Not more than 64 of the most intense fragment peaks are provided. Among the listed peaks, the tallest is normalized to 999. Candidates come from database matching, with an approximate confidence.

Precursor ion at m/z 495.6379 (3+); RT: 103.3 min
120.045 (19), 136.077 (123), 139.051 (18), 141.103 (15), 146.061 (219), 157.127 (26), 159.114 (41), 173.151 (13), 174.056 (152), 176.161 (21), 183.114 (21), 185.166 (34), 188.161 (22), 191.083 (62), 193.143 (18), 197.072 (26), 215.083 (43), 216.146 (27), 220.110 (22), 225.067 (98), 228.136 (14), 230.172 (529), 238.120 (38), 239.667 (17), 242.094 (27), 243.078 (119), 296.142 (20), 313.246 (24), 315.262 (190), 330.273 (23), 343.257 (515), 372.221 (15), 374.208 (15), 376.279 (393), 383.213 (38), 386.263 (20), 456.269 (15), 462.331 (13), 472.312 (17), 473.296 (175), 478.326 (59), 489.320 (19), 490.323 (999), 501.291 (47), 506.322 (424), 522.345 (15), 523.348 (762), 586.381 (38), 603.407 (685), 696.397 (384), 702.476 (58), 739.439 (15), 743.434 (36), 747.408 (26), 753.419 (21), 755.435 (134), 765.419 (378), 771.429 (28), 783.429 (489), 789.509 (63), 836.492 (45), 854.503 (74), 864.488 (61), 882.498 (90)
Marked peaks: 136.077 -> imm. Y | 228.136 -> int. LN | 230.172 -> cleaved tag | 315.262 -> a1+ | 343.257 -> b1+ | 376.279 -> y1+ | 472.312 -> y2-H2O+ | 473.296 -> y2-NH3+ | 478.326 -> a2+ | 490.323 -> y2+ | 506.322 -> b2+ | 586.381 -> y3-NH3+ | 603.407 -> y3+ | 696.397 -> b3+ | 702.476 -> y4+ | 755.435 -> a4+ | 765.419 -> b4-H2O+ | 783.429 -> b4+ | 789.509 -> y5+ | 854.503 -> a5+ | 864.488 -> b5-H2O+ | 882.498 -> b5+
Candidates:
1. (+229.16)-IYW(+3.99)SVLNK(+229.16), 90%
Modified residues: a TMT 6/10/11-plex tag on the N-terminus, oxidation to kynurenine on W3 and a TMT 6/10/11-plex tag on K8 | Chemical formula: C65[13C]8H115N13[15N]2O17 | Monoisotopic mass: 1483.8804 Da | Error: +7.7 ppm | Explained intensity: 72% | Organism: Desulfitobacterium hafniense

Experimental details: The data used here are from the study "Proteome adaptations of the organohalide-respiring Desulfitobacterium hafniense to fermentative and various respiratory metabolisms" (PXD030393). The sample was obtained from Desulfitobacterium hafniense DCB-2. Peptides were produced with trypsin as the protease. How were the spectra acquired? On Orbitrap Fusion Lumos, using HCD.